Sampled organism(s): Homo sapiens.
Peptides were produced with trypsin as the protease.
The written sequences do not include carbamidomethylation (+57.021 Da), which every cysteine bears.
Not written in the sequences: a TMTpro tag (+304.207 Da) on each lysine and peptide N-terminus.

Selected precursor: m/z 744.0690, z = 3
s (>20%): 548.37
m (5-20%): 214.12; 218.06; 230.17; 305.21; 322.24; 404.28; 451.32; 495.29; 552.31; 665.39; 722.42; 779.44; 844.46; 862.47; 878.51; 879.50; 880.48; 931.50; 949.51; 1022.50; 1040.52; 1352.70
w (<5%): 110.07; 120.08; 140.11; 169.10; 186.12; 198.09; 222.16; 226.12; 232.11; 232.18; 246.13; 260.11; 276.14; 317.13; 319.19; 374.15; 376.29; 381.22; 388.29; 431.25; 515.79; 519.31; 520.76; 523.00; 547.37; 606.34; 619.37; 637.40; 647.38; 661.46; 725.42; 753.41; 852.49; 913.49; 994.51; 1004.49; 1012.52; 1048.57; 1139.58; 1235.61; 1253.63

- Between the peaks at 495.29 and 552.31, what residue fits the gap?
  The separation is 57.02, consistent with glycine (G) at residue mass 57.02.

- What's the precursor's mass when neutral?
  2229.185 Da, where the mass equals 3 times (m/z − 1.00728).

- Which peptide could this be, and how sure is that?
  W(+3.99)GLGGTCVNVGCIPK (fairly confident, 90%)

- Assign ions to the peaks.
  186.12 is int. VN-CO, 214.12 is int. VN, 218.06 is int. GC, 232.11 is int. CV-CO, 260.11 is int. CV, 305.21 is whole tag, 317.13 is int. VGC, 374.15 is int. CVN, 451.32 is y1, 495.29 is b1, 548.37 is y2, 552.31 is b2, 637.40 is a3, 647.38 is b3-H2O, 661.46 is y3, 665.39 is b3, 722.42 is b4, 779.44 is b5, 852.49 is a6, 862.47 is b6-H2O, 878.51 is y5, 880.48 is b6, 1012.52 is a7, 1022.50 is b7-H2O, 1040.52 is b7, 1139.58 is b8, 1235.61 is b9-H2O, 1253.63 is b9, 1352.70 is b10

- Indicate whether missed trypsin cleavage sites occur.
  Zero.

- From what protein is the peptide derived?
  Thioredoxin reductase 2, mitochondrial (TXNRD2, Q9NNW7), residues 80 to 94; it is shared, with other genes numbering 2.